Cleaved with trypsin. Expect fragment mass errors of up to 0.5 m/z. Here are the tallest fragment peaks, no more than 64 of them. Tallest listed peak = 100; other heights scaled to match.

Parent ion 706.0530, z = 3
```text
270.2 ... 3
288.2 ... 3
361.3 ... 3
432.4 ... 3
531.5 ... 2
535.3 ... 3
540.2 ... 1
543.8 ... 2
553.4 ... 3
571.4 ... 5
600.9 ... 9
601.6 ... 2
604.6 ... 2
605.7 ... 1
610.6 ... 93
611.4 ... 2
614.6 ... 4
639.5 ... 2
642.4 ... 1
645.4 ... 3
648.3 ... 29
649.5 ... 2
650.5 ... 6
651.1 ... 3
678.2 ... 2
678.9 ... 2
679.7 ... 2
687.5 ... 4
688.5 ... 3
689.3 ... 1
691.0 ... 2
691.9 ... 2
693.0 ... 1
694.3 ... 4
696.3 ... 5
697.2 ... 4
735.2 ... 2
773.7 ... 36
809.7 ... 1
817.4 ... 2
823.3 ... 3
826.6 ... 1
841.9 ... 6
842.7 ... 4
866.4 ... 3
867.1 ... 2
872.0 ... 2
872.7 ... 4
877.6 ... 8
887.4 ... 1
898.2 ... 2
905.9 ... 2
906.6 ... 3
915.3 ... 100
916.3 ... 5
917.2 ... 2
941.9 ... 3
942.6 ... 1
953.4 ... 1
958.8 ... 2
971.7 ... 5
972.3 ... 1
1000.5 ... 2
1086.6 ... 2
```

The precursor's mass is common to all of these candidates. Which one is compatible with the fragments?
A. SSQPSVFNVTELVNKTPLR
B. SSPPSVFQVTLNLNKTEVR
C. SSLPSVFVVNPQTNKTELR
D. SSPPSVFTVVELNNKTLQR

The answer is C.

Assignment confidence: 99%
Fragment annotation: y10^2+ at 600.9; y11^2+ at 650.5; y13^2+ at 773.7; y15^2+ at 866.4; y16^3+ at 610.6; y17^3+ at 648.3; b6 at 571.4; b13^2+ at 678.9; y16^2+ or b17^2+ at 915.3